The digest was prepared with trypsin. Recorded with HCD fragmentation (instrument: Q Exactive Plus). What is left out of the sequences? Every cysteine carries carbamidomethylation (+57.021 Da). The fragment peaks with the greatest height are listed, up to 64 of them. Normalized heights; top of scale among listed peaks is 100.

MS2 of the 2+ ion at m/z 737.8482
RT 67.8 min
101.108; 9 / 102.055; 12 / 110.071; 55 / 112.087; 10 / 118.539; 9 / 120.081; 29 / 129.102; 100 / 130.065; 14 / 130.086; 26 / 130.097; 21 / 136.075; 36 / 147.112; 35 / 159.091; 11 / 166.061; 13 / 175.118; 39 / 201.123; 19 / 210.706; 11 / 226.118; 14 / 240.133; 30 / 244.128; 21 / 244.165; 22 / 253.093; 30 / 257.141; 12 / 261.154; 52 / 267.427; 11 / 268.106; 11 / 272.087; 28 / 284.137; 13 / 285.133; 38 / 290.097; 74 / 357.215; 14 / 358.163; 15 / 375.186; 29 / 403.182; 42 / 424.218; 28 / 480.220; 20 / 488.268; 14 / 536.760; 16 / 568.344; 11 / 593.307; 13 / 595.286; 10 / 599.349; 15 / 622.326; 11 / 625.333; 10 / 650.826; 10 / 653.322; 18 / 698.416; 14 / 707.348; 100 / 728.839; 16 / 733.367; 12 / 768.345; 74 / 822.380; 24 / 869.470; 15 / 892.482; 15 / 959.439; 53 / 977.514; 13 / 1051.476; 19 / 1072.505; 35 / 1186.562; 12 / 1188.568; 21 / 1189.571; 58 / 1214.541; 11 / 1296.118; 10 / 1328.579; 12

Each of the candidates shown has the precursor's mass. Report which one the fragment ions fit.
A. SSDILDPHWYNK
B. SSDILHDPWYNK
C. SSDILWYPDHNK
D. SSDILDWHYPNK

B.

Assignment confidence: probable, 90%
Peak identities:
- Imm-K, 101.11
- Imm-H, 110.07
- y1-H2O, 129.10
- y1-NH3, 130.09
- Imm-Y, 136.08
- y1, 147.11
- Imm-W, 159.09
- y2-NH3, 244.13
- internal HD, 253.09
- y2, 261.15
- b3-H2O, 272.09
- internal PW, 284.14
- b3, 290.10
- a4, 375.19
- b4, 403.18
- y3, 424.22
- y7++, 480.22
- y8++, 536.76
- y9++, 593.31
- y10++, 650.83
- b6, 653.32
- y5, 707.35
- parent-H2O++, 728.84
- b7, 768.35
- y6, 822.38
- y7, 959.44
- b9, 1051.48
- y8, 1072.51
- b10, 1214.54
- b11, 1328.58